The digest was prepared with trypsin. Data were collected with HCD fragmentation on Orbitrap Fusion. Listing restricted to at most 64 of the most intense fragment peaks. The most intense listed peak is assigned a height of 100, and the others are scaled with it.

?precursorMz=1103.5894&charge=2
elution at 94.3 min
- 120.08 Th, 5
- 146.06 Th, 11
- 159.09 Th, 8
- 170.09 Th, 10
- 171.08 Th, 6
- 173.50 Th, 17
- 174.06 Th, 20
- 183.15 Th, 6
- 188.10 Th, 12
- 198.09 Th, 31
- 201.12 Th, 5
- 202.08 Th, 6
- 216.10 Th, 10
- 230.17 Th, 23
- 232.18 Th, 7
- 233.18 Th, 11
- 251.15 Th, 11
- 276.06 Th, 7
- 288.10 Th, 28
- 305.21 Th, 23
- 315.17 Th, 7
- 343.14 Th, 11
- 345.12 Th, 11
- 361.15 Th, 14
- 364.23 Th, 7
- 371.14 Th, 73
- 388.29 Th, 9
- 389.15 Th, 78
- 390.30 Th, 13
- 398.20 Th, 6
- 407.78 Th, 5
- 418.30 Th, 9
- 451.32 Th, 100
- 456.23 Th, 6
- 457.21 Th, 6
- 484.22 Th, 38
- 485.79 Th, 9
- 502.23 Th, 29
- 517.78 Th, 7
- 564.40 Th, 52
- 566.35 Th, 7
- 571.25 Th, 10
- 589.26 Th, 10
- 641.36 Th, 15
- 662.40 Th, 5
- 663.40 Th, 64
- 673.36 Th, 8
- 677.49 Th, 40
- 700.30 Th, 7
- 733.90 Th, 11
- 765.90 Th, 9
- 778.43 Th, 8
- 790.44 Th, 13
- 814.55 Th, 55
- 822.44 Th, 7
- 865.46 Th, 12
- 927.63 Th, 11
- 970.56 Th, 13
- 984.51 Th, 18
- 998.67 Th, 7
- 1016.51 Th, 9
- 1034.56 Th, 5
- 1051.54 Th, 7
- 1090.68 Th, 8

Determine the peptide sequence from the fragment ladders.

Neutral precursor mass: 2205.164 Da, from m/z 1103.5894 at charge 2+.

y fragments, read from the C-terminus, starting with one water and one proton (19.018):
y1 451.32: +432.30 = K(+304.21)
y2 564.40: +113.08 = L/I
y3 677.49: +113.09 = L/I
y4 814.55: +137.06 = H
y5 927.63: +113.08 = L/I
y6 998.67: +71.04 = A
Interval from the last y ion to the full peptide (MH+): 1207.50 = an unread stretch

Starting from a proton (1.007), the b series reads from the N-terminus:
b1 174.06: +173.05 = M with the terminal +42.01
b2 288.10: +114.04 = N
b3 389.15: +101.05 = T
b4 502.23: +113.08 = L/I
b5 589.26: +87.03 = S

From b 589.26, y 998.67 and the neutral mass: 619.25 = an unread stretch

Result: (ac)-MNTLS<gap 619.25>ALHLLK(tmtpro), incomplete where a mass is shown. Any L could be I.

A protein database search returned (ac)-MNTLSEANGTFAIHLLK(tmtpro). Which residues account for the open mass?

EANGTF accounts for the 619.25 gap (calc. 619.260).
The peptide's calculated mass is 2205.179 Da.

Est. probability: 90%
Annotated peaks:
ion	m/z
F immonium	120.08
a(1)	146.06
b(1)	174.06
internal-NT-28	188.10
internal-NT-18	198.09
internal-LS	201.12
internal-NT	216.10
internal-IH	251.15
b(2)	288.10
cleaved tag	305.21
a(3)	361.15
internal-IHL	364.23
b(3)-18	371.14
b(3)	389.15
y(1)	451.32
b(4)-18	484.22
b(4)	502.23
y(2)	564.40
b(5)-18	571.25
b(5)	589.26
y(3)	677.49
b(6)-18	700.30
y(4)	814.55
y(5)	927.63
y(6)	998.67